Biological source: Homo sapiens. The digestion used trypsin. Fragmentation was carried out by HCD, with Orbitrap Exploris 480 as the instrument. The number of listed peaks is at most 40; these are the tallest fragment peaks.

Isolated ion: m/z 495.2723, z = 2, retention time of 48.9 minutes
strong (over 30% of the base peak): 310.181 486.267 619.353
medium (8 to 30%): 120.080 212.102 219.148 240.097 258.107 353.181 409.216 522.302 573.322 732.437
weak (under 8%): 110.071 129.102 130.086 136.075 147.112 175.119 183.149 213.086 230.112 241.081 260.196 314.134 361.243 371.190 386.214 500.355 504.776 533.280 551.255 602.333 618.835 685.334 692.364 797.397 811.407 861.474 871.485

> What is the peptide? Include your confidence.
QELPLSFR
Confidence: 99%

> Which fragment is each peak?
immonium F (120.080) | y1 (175.119) | a2 (230.112) | b2-H2O (240.097) | b2-NH3 (241.081) | b2 (258.107) | y5++ (310.181) | b3-H2O (353.181) | b3 (371.190) | y3 (409.216) | prec-H2O++ (486.267) | y4 (522.302) | y5-NH3 (602.333) | y5 (619.353) | y6 (732.437) | y7 (861.474)

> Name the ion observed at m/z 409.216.
The peak at m/z 409.216 is assigned to y3, which represents the last 3 residues (SFR), charge 1+.

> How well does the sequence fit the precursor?
Since the calculated m/z is 495.2744, the error works out to -4.2 ppm.

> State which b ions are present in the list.
b2 and b3.

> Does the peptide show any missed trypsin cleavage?
None.